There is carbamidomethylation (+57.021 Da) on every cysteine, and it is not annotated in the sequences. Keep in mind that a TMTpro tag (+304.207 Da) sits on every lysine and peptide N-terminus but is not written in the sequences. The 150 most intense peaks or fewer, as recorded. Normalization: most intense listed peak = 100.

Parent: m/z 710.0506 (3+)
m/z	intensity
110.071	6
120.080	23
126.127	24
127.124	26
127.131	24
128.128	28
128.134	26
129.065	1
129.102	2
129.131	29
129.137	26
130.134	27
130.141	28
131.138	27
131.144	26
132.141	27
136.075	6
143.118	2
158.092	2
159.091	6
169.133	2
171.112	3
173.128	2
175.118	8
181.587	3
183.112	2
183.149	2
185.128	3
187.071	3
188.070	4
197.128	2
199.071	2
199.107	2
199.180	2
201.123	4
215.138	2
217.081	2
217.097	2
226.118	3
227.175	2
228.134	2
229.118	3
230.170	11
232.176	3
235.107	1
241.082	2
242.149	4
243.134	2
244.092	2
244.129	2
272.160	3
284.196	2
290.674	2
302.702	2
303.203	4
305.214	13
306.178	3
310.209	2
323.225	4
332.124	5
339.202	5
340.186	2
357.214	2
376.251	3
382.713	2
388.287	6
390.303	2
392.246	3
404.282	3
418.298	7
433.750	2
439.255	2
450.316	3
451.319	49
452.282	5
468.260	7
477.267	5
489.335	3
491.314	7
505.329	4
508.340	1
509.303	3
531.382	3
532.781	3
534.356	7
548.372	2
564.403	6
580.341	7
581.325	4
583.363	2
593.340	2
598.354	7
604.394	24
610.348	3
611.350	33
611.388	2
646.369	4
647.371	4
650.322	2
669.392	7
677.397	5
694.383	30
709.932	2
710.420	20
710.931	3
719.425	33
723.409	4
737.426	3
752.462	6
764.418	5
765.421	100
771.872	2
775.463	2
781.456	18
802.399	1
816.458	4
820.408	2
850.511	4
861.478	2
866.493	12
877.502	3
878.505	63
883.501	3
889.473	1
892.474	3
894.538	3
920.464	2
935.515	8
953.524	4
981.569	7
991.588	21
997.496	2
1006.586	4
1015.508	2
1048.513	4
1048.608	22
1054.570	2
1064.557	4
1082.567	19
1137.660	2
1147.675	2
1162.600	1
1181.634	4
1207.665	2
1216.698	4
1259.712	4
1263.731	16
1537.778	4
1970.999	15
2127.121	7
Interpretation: SVLDFSEVMFAM(+15.99)K
Confidence in the match: confident
Next best: n/a
Formula: C84[13C]14H156N16[15N]4O27S2
Monoisotopic mass: 2127.1241 Da
Precursor mass error: +2.7 ppm
Explained intensity: 45%
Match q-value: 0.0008
From protein: Small subunit processome component 20 homolog (Utp20, Q5XG71)
Position in protein: 401-413
Protein's organism: Mus musculus
Precursor neutral mass: 2127.130 Da
Assignments: 451.319 [y1], 598.354 [y2], 669.392 [y3], 816.458 [y4], 392.246 [b1], 491.314 [b2], 604.394 [b3], 719.425 [b4], 866.493 [b5], 953.524 [b6], 1082.567 [b7], 1181.634 [b8], 534.356 [y2-CH4SO], 581.325 [y2-NH3], 752.462 [y4-CH4SO], 883.501 [y5-CH4SO], 935.515 [b6-H2O], 1064.557 [b7-H2O], 1054.570 [a7], 120.080 [imm(F)], 305.214 [intact tag], 126.127 [reporter ion], 127.124 [reporter ion], 127.131 [reporter ion], 128.128 [reporter ion], 128.134 [reporter ion], 129.131 [reporter ion], 129.137 [reporter ion], 130.134 [reporter ion], 130.141 [reporter ion], 131.138 [reporter ion], 131.144 [reporter ion], 132.141 [reporter ion]
Apparently also in the isolation window: FGANAILGVSLAVCK [z=3] - 509.303 [b2], 580.341 [b3], 611.350 [y2], 694.383 [b4], 710.420 [y3], 765.421 [b5], 781.456 [y4], 878.505 [b6], 894.538 [y5], 981.569 [y6], 991.588 [b7], 1048.608 [b8], 1137.660 [y8], 1147.675 [b9]

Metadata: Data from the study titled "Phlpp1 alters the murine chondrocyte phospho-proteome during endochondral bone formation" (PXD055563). organism=Mus musculus. Conditions of this sample: material: chondrocytes; extract: total protein (unenriched); fraction: 03. Protein cleavage by trypsin. MS instrument: Orbitrap Fusion Lumos.